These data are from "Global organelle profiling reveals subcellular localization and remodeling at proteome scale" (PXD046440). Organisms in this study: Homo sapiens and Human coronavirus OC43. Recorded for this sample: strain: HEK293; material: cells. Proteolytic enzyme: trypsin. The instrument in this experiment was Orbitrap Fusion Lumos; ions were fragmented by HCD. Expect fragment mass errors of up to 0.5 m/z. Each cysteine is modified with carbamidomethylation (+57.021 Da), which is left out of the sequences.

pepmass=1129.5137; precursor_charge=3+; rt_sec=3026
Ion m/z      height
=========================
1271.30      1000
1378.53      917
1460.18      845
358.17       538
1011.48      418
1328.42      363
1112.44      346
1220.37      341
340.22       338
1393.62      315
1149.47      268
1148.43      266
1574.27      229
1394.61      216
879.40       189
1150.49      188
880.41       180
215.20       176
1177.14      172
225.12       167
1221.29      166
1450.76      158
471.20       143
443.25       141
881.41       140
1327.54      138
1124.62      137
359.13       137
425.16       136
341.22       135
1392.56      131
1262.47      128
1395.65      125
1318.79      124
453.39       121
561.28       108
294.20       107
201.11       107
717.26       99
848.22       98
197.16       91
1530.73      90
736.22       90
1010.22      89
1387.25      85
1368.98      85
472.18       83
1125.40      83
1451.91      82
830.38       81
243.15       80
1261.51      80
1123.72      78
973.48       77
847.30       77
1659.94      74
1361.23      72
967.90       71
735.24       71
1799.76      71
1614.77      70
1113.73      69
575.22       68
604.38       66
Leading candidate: ELDIYTLTSESDSHHEHPFPGDGCTGPIFK
Match confidence: 90%
PTMs: only the fixed ones; Elemental formula: C149H216N38O51S; Error: -0.1 ppm; Intensity explained: 26%; Cleavages seen: 10 of 29; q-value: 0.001; Organism: Homo sapiens; Precursor neutral mass: 3385.519 Da; Order not fixed by the main ion series: E1-L2, Y5-T6, T8-H17, P18-F19, P20-D22, G23-T25, G26-I28, F29-K30
Labelled peaks:
m/z 358.17: b3
m/z 340.22: b3-18
m/z 1148.43: y11
m/z 879.40: y8
m/z 215.20: a2
m/z 225.12: b2-18
m/z 471.20: b4
m/z 443.25: a4
m/z 359.13: b3 isotope
m/z 1392.56: y13
m/z 561.28: y5
m/z 294.20: y2
m/z 717.26: b6-18
m/z 848.22: b7
m/z 830.38: b7-18 or y15^2
m/z 243.15: b2
m/z 1123.72: parent-18^3
m/z 847.30: y23^3
m/z 735.24: b6
m/z 575.22: y11^2